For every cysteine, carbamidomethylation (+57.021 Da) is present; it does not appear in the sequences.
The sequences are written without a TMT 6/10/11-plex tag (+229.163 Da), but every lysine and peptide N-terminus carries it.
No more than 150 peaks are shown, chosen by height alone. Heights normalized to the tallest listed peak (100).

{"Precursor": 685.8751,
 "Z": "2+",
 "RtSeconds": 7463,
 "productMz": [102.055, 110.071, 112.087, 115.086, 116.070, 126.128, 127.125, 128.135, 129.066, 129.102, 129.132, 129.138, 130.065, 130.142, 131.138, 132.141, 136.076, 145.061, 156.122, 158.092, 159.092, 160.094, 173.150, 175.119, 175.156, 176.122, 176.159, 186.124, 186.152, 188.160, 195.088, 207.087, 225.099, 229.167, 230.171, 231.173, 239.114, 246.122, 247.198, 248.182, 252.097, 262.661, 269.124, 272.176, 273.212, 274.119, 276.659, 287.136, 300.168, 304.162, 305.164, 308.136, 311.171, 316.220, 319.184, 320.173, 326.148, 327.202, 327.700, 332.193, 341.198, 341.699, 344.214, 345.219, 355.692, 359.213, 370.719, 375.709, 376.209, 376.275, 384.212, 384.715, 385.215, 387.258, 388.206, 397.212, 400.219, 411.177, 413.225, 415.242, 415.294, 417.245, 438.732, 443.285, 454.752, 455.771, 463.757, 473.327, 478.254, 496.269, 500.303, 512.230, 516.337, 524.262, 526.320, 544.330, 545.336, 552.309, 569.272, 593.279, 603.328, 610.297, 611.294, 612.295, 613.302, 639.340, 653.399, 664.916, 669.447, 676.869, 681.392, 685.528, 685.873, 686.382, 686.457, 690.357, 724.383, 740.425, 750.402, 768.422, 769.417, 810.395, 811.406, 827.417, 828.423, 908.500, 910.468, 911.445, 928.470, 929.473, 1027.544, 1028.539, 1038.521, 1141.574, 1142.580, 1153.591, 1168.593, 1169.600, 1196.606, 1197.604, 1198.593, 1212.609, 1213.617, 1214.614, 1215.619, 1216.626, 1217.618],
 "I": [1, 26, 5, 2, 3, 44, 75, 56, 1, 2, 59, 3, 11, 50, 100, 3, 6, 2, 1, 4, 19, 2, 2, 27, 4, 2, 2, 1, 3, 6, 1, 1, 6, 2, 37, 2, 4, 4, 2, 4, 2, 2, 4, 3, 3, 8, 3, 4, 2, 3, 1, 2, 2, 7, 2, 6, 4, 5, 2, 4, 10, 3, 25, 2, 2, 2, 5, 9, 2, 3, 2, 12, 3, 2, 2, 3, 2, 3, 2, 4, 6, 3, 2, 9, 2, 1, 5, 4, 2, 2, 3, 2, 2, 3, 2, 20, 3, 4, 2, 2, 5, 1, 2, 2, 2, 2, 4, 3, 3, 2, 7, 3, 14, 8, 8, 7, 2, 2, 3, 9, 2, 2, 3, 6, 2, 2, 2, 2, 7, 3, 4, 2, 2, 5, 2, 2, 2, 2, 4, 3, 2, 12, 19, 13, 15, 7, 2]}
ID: NVTHSWIER - very strong, 99%
Mods: only the fixed ones
Formula: C58[13C]4H96N17[15N]O17
Monoisotopic mass: 1369.7305 Da
Backbone bonds with an ion: 8 of 8
Assigned peaks: [(102.06, "immonium E"), (110.07, "immonium H"), (112.09, "immonium R-NH3"), (126.13, "reporter"), (127.13, "reporter"), (128.14, "reporter"), (129.13, "reporter"), (129.14, "reporter"), (130.14, "reporter"), (131.14, "reporter"), (132.14, "reporter M+1"), (158.09, "y1-NH3"), (159.09, "immonium W"), (160.09, "immonium W M+1"), (175.12, "y1"), (176.12, "y1 M+1"), (207.09, "internal-HS-H2O"), (225.10, "internal-HS"), (230.17, "intact tag"), (231.17, "intact tag M+1"), (239.11, "internal-TH"), (274.12, "internal-SW"), (287.14, "y2-NH3"), (304.16, "y2"), (305.16, "y2 M+1"), (308.14, "internal-THS-H2O"), (316.22, "a1"), (326.15, "internal-THS"), (332.19, "b4-H2O^2"), (341.20, "b4^2"), (341.70, "b4^2 M+1"), (344.21, "b1"), (345.22, "b1 M+1"), (375.71, "b5-H2O^2"), (376.21, "b5-H2O^2 M+1"), (384.72, "b5^2"), (385.22, "b5^2 M+1"), (400.22, "y3-NH3"), (411.18, "internal-HSW"), (415.29, "a2"), (417.25, "y3"), (443.29, "b2"), (512.23, "internal-THSW"), (516.34, "a3"), (524.26, "internal-HSWI"), (526.32, "b3-H2O"), (544.33, "b3"), (545.34, "b3 M+1"), (603.33, "y4"), (653.40, "a4"), (676.87, "precursor-H2O^2"), (681.39, "b4"), (685.87, "precursor^2"), (690.36, "y5"), (740.43, "a5"), (750.40, "b5-H2O"), (768.42, "b5"), (810.40, "y6-NH3"), (827.42, "y6"), (828.42, "y6 M+1"), (911.45, "y7-NH3"), (928.47, "y7"), (929.47, "y7 M+1"), (1027.54, "y8"), (1028.54, "y8 M+1")]

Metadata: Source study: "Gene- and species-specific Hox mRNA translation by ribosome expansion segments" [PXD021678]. Derived from Mus musculus. The digesting enzyme was trypsin. Which instrument and fragmentation? LTQ Orbitrap Elite and HCD.